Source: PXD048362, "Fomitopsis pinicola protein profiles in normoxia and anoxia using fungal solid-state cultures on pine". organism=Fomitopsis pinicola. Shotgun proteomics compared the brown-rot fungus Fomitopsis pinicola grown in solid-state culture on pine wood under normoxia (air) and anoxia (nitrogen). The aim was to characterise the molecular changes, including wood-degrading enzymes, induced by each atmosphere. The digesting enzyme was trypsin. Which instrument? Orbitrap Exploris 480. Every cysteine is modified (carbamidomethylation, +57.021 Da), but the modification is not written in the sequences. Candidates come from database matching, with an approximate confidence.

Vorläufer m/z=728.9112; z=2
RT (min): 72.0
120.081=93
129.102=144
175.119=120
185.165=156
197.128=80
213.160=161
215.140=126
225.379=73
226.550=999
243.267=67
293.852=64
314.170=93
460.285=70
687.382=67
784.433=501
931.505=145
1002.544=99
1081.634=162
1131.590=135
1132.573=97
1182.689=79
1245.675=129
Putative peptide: VIIEAFPGPGTLSR
Match confidence: very strong, 99%
Modifications: none
Formula: C67H109N17O19
Precursor error: -0.5 ppm
Source protein: rRNA adenine N(6)-methyltransferase (FOMPIDRAFT_1025135, S8DVS5)
Position in protein: 82-95
Measured neutral mass: 1455.808 Da
Order not fixed by the main ion series: V1-I2, G8-S13
Identified fragments: y1 = 175.119 | y7 = 687.382 | y8 = 784.433 | y9 = 931.505 | y10 = 1002.544 | y11 = 1131.590 | b2 = 213.160 | a2 = 185.165 | int TL-H2O = 197.128 | int TL = 215.140 | immonium F = 120.081